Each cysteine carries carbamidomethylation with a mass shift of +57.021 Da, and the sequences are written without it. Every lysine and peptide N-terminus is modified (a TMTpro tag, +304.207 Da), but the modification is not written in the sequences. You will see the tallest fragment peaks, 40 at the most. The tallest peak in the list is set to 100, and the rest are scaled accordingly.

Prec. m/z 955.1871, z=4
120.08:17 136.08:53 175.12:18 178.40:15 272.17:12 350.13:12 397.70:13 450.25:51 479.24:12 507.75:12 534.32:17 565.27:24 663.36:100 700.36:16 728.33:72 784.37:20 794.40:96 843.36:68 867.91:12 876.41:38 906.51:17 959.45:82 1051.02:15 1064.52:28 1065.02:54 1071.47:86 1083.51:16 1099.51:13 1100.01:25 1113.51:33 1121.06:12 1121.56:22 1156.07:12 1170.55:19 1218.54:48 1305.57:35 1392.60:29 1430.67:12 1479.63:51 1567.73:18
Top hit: SAAEMYGSVTEHPSPS(ph)PLLSSSFDLDYDFQR
Confidence: 90%
Alternative assignments: SAAEMYGSVTEHPS(ph)PSPLLSSSFDLDYDFQR, 10%
Same sequence; the site is what is uncertain.
Modifications: phosphorylation on S16
Chemical formula: C159[13C]7H247N38[15N]2O59PS
Backbone bonds with an ion: 17 of 30
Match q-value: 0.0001
Protein: Heterogeneous nuclear ribonucleoproteins C1/C2 (HNRNPC, P07910)
Residues: 100-130
Protein's organism: Homo sapiens
Measured neutral mass: 3816.719 Da
Stretches of unproven order: S1-A3, Y6-E11, P13-S14, P15-L18, D24-L25, F29-Q30
Assignments under the best match: [(120.08, "immonium F"), (136.08, "immonium Y"), (175.12, "y1"), (350.13, "int SFD"), (450.25, "y3"), (534.32, "b3"), (565.27, "y4"), (663.36, "b4"), (728.33, "y5"), (784.37, "b12(2+)"), (794.40, "b5"), (843.36, "y6"), (876.41, "b14(2+)"), (959.45, "b16-H3PO4(2+)"), (1064.52, "b18-H3PO4(2+)"), (1065.02, "b18-H3PO4(2+) iso1"), (1071.47, "y8"), (1083.51, "b8-H2O"), (1113.51, "b18(2+)"), (1121.06, "b19-H3PO4(2+)"), (1121.56, "b19-H3PO4(2+) iso1"), (1218.54, "y9"), (1305.57, "y10"), (1392.60, "y11"), (1430.67, "b11"), (1479.63, "y12"), (1567.73, "b12")]

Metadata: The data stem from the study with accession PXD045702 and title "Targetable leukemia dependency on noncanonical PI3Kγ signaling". The analysed material came from Homo sapiens. The sample: extract: phosphopeptide enrichment (Fe-NTA). The digest was prepared with trypsin. The fragmentation method was HCD, and the measurements were made on Orbitrap Fusion Lumos.